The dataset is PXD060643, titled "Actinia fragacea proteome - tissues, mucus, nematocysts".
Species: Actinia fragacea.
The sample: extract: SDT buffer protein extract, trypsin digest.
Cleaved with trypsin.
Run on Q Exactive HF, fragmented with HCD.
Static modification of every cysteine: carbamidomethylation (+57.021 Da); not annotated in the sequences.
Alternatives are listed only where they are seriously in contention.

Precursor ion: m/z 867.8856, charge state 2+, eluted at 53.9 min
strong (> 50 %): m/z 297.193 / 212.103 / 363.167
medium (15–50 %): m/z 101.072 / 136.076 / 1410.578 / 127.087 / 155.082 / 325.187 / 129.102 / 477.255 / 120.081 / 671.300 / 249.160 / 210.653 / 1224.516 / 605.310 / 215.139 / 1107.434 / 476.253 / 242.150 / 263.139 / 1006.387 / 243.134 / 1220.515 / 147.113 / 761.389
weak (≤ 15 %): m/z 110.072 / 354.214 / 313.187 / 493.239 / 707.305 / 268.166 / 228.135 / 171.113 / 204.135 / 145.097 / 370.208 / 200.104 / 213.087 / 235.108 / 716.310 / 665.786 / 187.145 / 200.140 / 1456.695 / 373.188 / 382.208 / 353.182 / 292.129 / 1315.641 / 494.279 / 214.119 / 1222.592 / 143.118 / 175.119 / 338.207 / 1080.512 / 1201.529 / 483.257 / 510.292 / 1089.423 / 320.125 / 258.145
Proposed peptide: GPGLGEYQFDHETLGD
Probability: 99%
Chemical formula: C76H107N19O28; Precursor error: +1.9 ppm; Backbone bonds with an ion: 9 of 15; Protein: Ferritin (LOC116295310, A0A6P8HUK0); Position in protein: 155-170
Assigned peaks: {"671.300": "y6", "1224.516": "y10", "1410.578": "y12", "155.082": "b2", "212.103": "b3", "325.187": "b4", "382.208": "b5", "1201.529": "b11", "665.786": "b12 2+", "716.310": "b13 2+", "493.239": "b6-H2O", "707.305": "b13-H2O 2+", "127.087": "a2", "297.193": "a4", "354.214": "a5", "228.135": "int GLG", "268.166": "int PGL", "101.072": "Q immonium", "110.072": "H immonium", "120.081": "F immonium", "136.076": "Y immonium"}